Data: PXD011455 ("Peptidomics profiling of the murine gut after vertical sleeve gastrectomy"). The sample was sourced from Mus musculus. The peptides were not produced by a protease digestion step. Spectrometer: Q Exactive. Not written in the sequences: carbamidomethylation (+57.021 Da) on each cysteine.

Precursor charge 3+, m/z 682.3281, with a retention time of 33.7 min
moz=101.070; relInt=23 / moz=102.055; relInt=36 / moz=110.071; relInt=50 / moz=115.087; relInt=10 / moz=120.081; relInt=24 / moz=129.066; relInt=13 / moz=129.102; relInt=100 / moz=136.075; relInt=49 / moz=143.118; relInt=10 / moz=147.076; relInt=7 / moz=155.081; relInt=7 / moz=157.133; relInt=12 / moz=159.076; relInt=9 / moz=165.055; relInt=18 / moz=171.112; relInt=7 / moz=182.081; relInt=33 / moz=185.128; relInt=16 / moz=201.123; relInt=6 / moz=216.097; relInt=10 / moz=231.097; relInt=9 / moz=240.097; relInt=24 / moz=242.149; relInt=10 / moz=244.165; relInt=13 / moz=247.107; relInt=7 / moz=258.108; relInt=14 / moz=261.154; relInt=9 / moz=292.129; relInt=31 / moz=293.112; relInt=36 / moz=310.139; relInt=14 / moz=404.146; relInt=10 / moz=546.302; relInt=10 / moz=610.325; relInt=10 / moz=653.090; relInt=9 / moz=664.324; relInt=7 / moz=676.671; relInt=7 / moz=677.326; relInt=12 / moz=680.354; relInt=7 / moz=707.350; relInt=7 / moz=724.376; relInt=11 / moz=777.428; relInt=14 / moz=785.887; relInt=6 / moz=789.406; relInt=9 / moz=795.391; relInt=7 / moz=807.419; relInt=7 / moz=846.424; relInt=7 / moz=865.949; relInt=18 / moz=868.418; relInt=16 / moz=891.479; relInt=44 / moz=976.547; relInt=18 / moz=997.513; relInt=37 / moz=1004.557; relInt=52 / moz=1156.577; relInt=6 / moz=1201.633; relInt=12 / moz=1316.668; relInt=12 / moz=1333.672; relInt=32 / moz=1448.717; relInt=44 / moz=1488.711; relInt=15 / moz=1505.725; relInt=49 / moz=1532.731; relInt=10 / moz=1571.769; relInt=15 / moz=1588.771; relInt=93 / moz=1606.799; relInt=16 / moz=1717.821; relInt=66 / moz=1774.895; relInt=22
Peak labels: 1588.771 (b15-H2O), 1717.821 (b16-H2O), 1004.557 (b9), 110.071 (imm(H)), 136.075 (imm(Y)), 1505.725 (b14), 891.479 (b8), 1448.717 (b13), 293.112 (y2-NH3), 102.055 (imm(E)), 182.081 (y1), 1333.672 (b12), 292.129 (y2-H2O), 120.081 (b2-NH3^2+), 240.097 (internal-EQ-H2O), 101.070 (imm(Q)), 868.418 (b16^2+), 1606.799 (b15), 1488.711 (b14-NH3), 310.139 (y2), 258.108 (internal-EQ), 777.428 (b7), 1201.633 (b11-H2O), 1316.668 (b12-NH3), 216.097 (internal-SQ), 546.302 (b10^2+), 610.325 (b11^2+), 159.076 (internal-GT), 231.097 (internal-TE), 795.391 (b15-NH3^2+), 201.123 (internal-LS)
Possible peptides:
- RVVVGEHNLSQNDGTEQY (confidence 99%)
Modified residues: none
Elemental formula: C85H133N27O32
Calculated mass: 2043.9610 Da
Mass error: +0.7 ppm
Share of listed intensity explained: 65%
From protein: Chymotrypsin-like elastase family member 1 (Cela1, Q91X79)
Protein positions: 80-97
Organism: Mus musculus
Stretches of unproven order: R1-H7